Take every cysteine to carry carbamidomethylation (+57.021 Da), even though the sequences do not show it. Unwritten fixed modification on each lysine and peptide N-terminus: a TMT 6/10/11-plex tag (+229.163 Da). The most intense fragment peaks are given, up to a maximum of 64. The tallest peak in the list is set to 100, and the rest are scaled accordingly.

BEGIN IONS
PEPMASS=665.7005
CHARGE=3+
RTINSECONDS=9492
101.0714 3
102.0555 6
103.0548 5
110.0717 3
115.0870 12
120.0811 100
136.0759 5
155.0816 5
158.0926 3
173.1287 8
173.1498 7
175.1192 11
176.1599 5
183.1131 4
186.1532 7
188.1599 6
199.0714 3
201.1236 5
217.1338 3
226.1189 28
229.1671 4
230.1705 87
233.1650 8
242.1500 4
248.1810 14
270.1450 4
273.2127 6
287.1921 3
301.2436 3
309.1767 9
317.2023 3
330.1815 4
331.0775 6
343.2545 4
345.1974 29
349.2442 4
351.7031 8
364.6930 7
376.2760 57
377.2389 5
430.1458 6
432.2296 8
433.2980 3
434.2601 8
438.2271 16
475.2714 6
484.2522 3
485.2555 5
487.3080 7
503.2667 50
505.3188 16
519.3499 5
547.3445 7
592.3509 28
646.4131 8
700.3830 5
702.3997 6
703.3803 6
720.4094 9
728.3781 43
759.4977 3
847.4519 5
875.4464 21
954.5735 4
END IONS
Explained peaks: 101.0714 = imm Q | 102.0555 = imm E | 120.0811 = imm F | 173.1287 = internal-IS-CO | 183.1131 = internal-IS-H2O | 201.1236 = internal-IS | 226.1189 = internal-PQ | 230.1705 = tag ion | 242.1500 = internal-IQ | 317.2023 = a(1) | 345.1974 = b(1) | 351.7031 = y(4)-H2O++ | 376.2760 = y(1) | 432.2296 = b(2) | 475.2714 = a(3) | 485.2555 = b(3)-H2O | 487.3080 = y(2)-H2O | 503.2667 = b(3) | 505.3188 = y(2) | 592.3509 = y(3) | 700.3830 = a(5) | 702.3997 = y(4)-H2O | 703.3803 = y(4)-NH3 | 720.4094 = y(4) | 728.3781 = b(5) | 847.4519 = a(6) | 875.4464 = b(6)
Likeliest peptide: N[Deamidated]SAPQFISSIQSEK 99%
Formula: C82[13C]8H145N19[15N]2O29 | Calculated monoisotopic mass: 1994.0726 Da | Precursor error: +3.5 ppm | Bonds covered: 9 of 13 | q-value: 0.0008 | Protein's organism: Emiliania huxleyi | Neutral mass: 1994.080 Da | Residues whose order the peaks leave open: P4-Q5, I7-I10

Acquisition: The sample comes from Emiliania huxleyi. Proteolytic enzyme: trypsin. Fragment spectra were generated by HCD and measured on Q Exactive HF.